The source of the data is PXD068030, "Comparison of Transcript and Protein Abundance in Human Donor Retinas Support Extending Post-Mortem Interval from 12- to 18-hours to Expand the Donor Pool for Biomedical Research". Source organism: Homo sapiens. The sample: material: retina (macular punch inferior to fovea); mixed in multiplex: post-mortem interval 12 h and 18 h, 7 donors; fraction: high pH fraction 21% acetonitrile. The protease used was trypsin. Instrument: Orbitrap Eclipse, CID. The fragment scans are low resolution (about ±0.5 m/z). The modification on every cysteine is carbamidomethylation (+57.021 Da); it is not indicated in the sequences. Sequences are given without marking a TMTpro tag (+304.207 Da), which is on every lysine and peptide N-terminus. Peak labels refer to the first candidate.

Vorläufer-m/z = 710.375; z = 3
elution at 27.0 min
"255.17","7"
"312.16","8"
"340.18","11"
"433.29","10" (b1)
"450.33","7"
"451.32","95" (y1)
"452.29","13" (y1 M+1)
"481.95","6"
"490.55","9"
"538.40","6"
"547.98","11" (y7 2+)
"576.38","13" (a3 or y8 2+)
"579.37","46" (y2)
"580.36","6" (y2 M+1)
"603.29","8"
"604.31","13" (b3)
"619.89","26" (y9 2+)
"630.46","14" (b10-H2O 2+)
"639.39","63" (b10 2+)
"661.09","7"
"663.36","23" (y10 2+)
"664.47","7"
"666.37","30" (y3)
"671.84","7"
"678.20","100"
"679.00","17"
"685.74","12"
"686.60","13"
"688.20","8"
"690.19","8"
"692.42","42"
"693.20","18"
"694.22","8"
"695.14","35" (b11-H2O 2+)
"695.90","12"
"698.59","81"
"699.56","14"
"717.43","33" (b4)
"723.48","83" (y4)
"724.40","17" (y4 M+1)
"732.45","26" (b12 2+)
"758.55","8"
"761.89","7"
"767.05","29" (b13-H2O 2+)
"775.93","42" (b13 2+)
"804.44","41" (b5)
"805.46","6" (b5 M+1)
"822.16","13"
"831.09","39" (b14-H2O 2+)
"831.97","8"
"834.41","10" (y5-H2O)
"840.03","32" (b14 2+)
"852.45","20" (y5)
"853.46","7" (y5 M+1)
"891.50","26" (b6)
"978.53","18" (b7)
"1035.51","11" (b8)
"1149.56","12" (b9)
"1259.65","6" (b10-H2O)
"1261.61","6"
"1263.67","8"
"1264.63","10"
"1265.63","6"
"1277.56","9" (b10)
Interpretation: QGNLSSSGNQEGSQK
Reliability: 0.99
Calculated monoisotopic mass: 2128.1006 Da | Explained intensity: 64% | Cleavages seen: 13 of 14 | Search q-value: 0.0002 | From protein: Filaggrin-2 (FLG2, Q5D862) | Precursor neutral mass: 2128.103 Da | Residues the ladder does not order: G2-N3